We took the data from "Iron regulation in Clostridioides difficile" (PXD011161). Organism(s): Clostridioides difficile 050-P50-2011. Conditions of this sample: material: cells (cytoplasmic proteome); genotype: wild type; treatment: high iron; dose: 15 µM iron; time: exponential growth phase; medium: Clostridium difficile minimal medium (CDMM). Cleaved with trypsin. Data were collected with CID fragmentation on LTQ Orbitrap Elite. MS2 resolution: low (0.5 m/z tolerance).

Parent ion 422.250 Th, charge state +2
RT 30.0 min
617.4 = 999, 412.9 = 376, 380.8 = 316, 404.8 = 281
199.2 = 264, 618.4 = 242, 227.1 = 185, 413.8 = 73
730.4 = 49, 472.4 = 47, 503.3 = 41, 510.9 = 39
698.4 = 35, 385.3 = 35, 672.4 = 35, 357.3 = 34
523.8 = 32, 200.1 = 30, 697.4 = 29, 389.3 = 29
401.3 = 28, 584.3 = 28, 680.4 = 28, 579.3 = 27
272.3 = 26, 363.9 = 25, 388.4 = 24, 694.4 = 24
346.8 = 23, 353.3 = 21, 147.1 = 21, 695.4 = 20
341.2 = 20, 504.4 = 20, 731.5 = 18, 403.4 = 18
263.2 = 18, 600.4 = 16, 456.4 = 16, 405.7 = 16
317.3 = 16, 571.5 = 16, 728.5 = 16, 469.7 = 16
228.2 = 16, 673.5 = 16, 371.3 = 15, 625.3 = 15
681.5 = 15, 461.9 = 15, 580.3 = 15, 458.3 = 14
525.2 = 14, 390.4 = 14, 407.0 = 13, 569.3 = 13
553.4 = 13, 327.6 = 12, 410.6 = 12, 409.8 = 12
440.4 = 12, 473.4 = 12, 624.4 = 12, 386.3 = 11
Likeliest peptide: LINDLQK (confidence 0.99)
Modified residues: none; Bond coverage: 5 of 6; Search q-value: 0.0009; Precursor neutral mass: 842.485 Da
Peak annotations:
ion	m/z
y5	617.4
prec-18^2	412.9
a2	199.2
y5 M+1	618.4
b2	227.1
y6	730.4
y4	503.3
b6	697.4
b6-17	680.4
y3	388.4
y1	147.1
b3	341.2
y6 M+1	731.5
b6-17 M+1	681.5